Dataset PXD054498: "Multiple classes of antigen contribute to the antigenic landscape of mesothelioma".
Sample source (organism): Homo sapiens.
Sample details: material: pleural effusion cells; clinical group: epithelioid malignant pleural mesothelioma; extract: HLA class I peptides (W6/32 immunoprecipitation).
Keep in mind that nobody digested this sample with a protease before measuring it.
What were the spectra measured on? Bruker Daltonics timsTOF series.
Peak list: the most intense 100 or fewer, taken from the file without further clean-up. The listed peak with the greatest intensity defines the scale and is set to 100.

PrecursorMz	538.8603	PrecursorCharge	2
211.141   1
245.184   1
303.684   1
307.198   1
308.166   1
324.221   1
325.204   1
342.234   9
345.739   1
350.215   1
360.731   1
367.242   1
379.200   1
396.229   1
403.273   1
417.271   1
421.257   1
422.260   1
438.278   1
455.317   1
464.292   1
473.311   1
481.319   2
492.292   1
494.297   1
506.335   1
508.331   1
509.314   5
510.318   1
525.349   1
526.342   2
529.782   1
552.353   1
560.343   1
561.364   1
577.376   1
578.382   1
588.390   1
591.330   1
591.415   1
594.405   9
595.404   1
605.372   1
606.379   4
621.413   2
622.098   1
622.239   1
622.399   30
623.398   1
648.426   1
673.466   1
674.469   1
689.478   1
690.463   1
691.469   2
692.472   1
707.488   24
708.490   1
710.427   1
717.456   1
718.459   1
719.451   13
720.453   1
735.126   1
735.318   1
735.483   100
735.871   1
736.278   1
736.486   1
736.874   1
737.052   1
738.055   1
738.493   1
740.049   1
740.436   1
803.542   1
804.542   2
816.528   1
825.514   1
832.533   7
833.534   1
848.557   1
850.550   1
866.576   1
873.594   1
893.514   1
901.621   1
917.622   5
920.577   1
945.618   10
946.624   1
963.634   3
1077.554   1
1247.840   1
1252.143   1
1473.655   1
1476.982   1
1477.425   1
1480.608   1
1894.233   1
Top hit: IPRAALLPLL
Match probability: 55%
Other possibilities: LRAPALLPLL (confidence 35%); APARLLLPLL (confidence 5%)
Measured neutral mass: 1075.706 Da
Annotation (best match): 245.18 -> y2, 342.23 -> y3, 455.32 -> y4, 866.58 -> y8, 963.63 -> y9, 211.14 -> b2, 367.24 -> b3, 438.28 -> b4, 509.31 -> b5, 622.40 -> b6, 735.48 -> b7, 832.53 -> b8, 945.62 -> b9, 473.31 -> b9(2+), 324.22 -> y3-18, 350.22 -> b3-17, 421.26 -> b4-17, 492.29 -> b5-17, 605.37 -> b6-17, 481.32 -> a5, 594.41 -> a6, 707.49 -> a7, 804.54 -> a8, 917.62 -> a9, 396.23 -> int PRAA, 510.32 -> b5+i, 595.40 -> a6+i, 623.40 -> b6+i, 708.49 -> a7+i, 736.49 -> b7+i, 833.53 -> b8+i, 946.62 -> b9+i